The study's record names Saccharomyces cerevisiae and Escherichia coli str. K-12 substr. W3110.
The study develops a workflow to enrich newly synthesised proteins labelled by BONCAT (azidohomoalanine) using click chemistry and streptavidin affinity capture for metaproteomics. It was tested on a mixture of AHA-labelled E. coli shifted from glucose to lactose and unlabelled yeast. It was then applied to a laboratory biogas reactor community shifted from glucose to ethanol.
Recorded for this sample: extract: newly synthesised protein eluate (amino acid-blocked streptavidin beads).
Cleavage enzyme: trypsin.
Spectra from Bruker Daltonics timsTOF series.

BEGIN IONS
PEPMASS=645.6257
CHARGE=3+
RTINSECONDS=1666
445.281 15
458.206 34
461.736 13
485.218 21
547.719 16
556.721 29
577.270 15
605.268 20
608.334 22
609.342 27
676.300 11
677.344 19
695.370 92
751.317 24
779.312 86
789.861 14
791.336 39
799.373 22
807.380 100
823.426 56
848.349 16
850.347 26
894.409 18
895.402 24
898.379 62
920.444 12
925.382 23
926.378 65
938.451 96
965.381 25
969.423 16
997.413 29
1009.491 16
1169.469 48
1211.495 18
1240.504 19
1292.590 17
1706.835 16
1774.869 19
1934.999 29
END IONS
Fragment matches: 445.281 y_4, 608.334 y_5 +Y, 695.370 y_6 +S, 823.426 y_8 +GA, 938.451 y_9 +D, 1009.491 y_10 +A, 807.380 y_15(2+), 779.312 b_6, 926.378 b_7 +F, 997.413 b_8 +A, 556.721 b_9(2+) +D, 1169.469 b_10 +G, 1240.504 b_11 +A, 920.444 y_9-H2O, 547.719 b_9-H2O(2+), 751.317 a_6, 898.379 a_7, 969.423 a_8
Top candidate: (+43.01)-FMGRDEFADGASYLQGK (low, 55%)